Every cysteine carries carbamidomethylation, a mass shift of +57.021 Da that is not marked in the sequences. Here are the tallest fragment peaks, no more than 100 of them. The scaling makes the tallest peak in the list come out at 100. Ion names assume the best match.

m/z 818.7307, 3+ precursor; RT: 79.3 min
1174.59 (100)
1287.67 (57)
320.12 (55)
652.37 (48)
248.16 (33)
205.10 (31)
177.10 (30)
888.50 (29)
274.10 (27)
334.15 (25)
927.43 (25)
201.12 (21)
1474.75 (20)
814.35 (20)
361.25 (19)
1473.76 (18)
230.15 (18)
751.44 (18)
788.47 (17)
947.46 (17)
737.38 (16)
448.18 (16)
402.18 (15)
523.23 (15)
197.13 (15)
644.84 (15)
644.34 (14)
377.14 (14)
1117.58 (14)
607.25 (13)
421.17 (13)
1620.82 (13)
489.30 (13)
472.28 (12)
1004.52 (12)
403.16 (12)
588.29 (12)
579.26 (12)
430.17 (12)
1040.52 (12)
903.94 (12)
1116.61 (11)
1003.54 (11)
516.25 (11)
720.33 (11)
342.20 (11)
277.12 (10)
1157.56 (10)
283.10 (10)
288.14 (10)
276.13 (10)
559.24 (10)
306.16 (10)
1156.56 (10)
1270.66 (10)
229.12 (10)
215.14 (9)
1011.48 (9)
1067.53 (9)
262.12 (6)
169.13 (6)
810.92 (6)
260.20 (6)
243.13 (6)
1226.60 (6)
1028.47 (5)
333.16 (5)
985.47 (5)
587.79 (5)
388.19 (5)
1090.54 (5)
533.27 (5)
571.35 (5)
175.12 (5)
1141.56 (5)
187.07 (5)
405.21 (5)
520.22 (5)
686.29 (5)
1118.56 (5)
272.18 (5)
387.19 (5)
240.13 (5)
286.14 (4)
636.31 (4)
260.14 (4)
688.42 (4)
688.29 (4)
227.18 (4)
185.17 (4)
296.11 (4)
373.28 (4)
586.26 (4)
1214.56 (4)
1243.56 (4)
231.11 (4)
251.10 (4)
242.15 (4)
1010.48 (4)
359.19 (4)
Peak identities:
  248.16 y2
  361.25 y3
  489.30 y4
  652.37 y5
  751.44 y6
  888.50 y7
  1003.54 y8
  1117.58 y9
  1174.59 y10
  587.79 y10++
  1287.67 y11
  644.34 y11++
  1473.76 y12
  737.38 y12++
  1620.82 y13
  810.92 y13++
  903.94 y15++
  947.46 y16++
  276.13 b3
  333.16 b4
  448.18 b5
  230.15 y2-H2O
  472.28 y4-NH3
  1156.56 y10-H2O
  1157.56 y10-NH3
  1270.66 y11-NH3
  430.17 b5-H2O
  177.10 internal GF-CO
  187.07 internal GE
  197.13 internal LT-H2O
  201.12 internal LS
  205.10 internal GF
  215.14 internal LT
  229.12 internal DL
  242.15 internal QL
  262.12 internal GFG
  274.10 internal SGE
  277.12 internal EF
  286.14 internal GDL
  320.12 internal FGD
  377.14 internal GFGD
  387.19 internal LSGE
  405.21 internal YQL
  421.17 internal SGEF
  520.22 internal GEFW
  644.84 y11++ iso1
  1474.75 y12 iso1
Rank 1: AGFGDLSGEFWLGNDHVYQLTK (very strong, 99%)
Formula: C113H160N28O34 | Theoretical neutral mass: 2453.1652 Da | Error: +2.1 ppm | Explained intensity: 66% | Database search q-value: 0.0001 | Measured neutral mass: 2453.170 Da | Order not shown by the fragments: A1-F3, G8-E9, T21-K22

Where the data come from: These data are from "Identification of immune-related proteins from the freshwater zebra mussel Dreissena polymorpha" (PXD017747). Sampled organism(s): Dreissena polymorpha. Cleaved with trypsin. Acquisition instrument: Q Exactive HF.